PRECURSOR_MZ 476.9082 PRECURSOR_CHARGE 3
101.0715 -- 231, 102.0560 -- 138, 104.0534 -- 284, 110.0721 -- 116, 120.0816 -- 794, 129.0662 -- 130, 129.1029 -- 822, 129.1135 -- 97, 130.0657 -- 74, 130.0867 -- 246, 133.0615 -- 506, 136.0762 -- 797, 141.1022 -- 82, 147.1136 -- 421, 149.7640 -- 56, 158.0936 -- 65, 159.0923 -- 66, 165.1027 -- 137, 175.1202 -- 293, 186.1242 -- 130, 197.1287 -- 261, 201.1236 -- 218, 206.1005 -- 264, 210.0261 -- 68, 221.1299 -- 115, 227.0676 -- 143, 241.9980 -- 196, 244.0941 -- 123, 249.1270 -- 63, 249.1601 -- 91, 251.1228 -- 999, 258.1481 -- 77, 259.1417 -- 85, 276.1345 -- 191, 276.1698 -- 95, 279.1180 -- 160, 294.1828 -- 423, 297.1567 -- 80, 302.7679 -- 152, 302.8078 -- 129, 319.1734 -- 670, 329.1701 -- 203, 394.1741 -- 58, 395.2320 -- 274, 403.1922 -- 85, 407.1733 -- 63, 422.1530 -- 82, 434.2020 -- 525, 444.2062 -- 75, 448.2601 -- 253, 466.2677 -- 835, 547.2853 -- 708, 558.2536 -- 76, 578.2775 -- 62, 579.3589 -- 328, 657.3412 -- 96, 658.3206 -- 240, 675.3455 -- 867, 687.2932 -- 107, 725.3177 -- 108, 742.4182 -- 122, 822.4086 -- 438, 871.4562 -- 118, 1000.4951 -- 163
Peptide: DQGKEEYIATFK
Confidence: 0.99
Alternatives: none in contention
Modifications: none | Error: +6.6 ppm | Explained intensity: 43% | Cleavages seen: 10 of 11 | Protein: Neurexin-1 (Nrxn1, Q63372) | Residues: 292-303 | Taxon: Rattus norvegicus | Precursor neutral mass: 1427.703 Da | Peptide ends: one end was not made by the enzyme
Fragment ions: 466.27: y4+; 129.10: y1-H2O+; 136.08: Imm-Y; 120.08: Imm-F; 294.18: y2+; 147.11: y1+; 579.36: y5+; 395.23: y3+; 206.10: b4-H2O++; 448.26: y4-H2O+; 130.09: y1-NH3+; 101.07: Imm-Q; 1000.50: y8+; 227.07: b2-NH3+; 102.06: Imm-E; 244.09: b2+; 742.42: y6+; 871.46: y7+; 687.29: b6+; 657.34: y11++; 276.17: y2-H2O+; 558.25: b5+

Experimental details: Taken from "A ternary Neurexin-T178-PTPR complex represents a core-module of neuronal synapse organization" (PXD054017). The study's record names Mus musculus and Rattus norvegicus. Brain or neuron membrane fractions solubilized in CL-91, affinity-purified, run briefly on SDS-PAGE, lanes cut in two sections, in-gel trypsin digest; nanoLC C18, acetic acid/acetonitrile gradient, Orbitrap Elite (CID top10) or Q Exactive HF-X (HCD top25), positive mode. The protein sample was treated with trypsin for digestion. The peptide ions were fragmented by HCD.